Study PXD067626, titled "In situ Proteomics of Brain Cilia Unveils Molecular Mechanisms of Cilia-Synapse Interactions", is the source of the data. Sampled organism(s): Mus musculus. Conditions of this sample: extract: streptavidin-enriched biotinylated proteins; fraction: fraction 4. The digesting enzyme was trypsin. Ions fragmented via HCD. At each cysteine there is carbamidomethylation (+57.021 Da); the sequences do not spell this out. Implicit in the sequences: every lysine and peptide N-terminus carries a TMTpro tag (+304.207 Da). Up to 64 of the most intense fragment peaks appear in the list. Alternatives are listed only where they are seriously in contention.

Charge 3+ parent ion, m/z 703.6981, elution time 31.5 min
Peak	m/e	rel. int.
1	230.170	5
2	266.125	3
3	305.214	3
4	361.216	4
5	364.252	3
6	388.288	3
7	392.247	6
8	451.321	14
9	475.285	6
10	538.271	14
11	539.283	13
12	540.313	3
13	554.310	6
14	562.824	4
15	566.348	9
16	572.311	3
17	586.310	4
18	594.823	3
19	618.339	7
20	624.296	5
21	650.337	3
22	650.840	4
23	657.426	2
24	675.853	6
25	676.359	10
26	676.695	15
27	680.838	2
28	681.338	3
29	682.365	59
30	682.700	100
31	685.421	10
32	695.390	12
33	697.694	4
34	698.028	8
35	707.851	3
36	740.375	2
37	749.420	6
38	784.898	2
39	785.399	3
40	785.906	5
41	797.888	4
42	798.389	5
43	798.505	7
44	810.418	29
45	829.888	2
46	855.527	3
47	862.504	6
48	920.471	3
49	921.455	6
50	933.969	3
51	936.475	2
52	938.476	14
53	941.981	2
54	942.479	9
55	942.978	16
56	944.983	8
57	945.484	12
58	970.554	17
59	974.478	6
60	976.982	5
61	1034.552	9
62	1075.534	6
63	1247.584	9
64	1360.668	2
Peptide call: SM(ox)PLIGDHQDEDK
Confidence: high
Modifications: oxidation on M2
Formula: C77[13C]14H147N19[15N]4O31S
Cleavages seen: 10 of 12
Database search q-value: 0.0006
Neutral mass: 2108.072 Da
Termini: one end was not made by the enzyme
Residues whose order the peaks leave open: P3-L4, G6-D7
Interpreted peaks:
tag ion: 305.21
a(1): 364.25
b(1): 392.25
y(1): 451.32
b(2)-CH4SO: 475.29
y(6)++: 538.27
b(2): 539.28
y(2): 566.35
b(8)++: 586.31
y(8)++: 624.30
b(9)++: 650.34
b(9)++ isotope: 650.84
y(9)++: 680.84
y(9)++ isotope: 681.34
p-CH4SO+++: 682.37
p-CH4SO+++ isotope: 682.70
b(4)-CH4SO: 685.42
y(3): 695.39
p-H2O+++: 697.69
p-NH3+++: 698.03
b(10)++: 707.85
b(4): 749.42
y(11)++: 785.91
b(5)-CH4SO: 798.51
y(4): 810.42
b(12)++: 829.89
b(6)-CH4SO: 855.53
b(5): 862.50
y(5)-H2O: 920.47
y(5)-NH3: 921.46
y(5): 938.48
b(7)-CH4SO: 970.55
b(7): 1034.55
y(6): 1075.53
y(8): 1247.58
y(9): 1360.67